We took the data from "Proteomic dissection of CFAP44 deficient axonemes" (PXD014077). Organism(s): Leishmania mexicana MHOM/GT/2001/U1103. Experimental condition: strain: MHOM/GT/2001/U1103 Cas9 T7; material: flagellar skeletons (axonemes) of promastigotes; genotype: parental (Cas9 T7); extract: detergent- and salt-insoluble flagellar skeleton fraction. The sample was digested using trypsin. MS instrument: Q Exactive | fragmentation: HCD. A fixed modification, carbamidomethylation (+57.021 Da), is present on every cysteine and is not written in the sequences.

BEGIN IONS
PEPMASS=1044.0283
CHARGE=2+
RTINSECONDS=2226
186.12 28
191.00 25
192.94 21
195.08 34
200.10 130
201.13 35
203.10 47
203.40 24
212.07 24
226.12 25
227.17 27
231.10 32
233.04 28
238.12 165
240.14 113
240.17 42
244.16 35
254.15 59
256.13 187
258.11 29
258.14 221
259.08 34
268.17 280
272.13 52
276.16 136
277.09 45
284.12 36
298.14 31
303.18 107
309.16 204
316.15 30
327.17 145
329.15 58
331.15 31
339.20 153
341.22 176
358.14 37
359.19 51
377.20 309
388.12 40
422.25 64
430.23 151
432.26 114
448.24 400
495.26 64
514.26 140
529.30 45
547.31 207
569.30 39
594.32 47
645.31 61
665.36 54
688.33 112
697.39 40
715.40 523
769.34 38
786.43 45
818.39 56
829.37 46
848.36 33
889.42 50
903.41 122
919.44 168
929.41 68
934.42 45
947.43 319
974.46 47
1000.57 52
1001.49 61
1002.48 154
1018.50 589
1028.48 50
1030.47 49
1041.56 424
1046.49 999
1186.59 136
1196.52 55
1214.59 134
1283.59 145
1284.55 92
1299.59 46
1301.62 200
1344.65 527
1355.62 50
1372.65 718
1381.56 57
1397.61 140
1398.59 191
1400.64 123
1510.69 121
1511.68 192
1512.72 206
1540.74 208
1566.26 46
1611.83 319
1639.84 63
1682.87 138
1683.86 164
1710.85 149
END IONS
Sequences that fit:
  RDLEMSNTVPASAPAVATEK (confidence 99%)
PTMs: none; Calculated monoisotopic mass: 2086.0365 Da; Intensity explained: 66%; Cleavages seen: 12 of 19; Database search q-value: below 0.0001
Ion assignments:
276.16,y2
377.20,y3
448.24,y4
547.31,y5
715.40,y7
786.43,y8
1041.56,y11
272.13,b2
514.26,b4
645.31,b5
947.43,b8
1046.49,b9
1214.59,b11
1301.62,b12
1372.65,b13
1540.74,b15
1710.85,b17
258.14,y2-H2O
359.19,y3-H2O
430.23,y4-H2O
529.30,y5-H2O
697.39,y7-H2O
829.37,b7-NH3
929.41,b8-H2O
1028.48,b9-H2O
1283.59,b12-H2O
1355.62,b13-NH3
919.44,a8
1018.50,a9
1186.59,a11
1344.65,a13
201.13,internal TV
203.10,internal TE-CO
231.10,internal TE
238.12,internal PAS-H2O
240.14,internal APA
256.13,internal PAS
268.17,internal VPA
327.17,internal PASA
339.20,internal APAV
495.26,internal PASAPA